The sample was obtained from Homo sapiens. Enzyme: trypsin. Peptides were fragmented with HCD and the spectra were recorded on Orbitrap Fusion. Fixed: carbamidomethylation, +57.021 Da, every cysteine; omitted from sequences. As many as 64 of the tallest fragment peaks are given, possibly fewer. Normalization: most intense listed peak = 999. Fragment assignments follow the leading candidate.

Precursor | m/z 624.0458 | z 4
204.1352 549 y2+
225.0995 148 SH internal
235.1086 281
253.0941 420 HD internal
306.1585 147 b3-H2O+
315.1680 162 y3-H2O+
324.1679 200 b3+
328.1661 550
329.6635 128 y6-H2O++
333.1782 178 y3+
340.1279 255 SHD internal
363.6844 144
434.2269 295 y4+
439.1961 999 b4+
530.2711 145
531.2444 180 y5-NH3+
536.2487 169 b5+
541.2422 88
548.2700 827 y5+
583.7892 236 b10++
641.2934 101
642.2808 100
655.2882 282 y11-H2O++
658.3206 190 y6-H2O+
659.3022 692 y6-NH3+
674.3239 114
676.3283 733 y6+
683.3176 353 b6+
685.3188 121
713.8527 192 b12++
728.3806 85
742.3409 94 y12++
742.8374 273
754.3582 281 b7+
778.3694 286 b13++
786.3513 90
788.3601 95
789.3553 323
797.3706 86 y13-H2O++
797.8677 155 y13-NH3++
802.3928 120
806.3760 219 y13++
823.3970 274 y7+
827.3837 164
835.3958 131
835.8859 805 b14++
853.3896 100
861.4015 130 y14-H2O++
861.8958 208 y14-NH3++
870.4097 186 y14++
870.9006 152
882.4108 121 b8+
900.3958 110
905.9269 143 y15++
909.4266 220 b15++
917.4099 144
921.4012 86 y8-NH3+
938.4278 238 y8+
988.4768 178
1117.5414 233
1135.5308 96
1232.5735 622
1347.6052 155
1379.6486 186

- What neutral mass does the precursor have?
  2492.154 Da, calculated as (m/z − 1.00728) × 4.

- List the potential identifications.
  VSHDPFAQQRPYEN[Deamidated]FQNTEGK [near certain, 99%]

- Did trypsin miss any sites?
  Missed cleavages: none.

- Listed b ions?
  b3, b4, b5, b6, b7, b8, b10, b12, b13, b14 and b15.

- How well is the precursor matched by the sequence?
  Referenced to the computed m/z of 624.0412, the error is +7.4 ppm.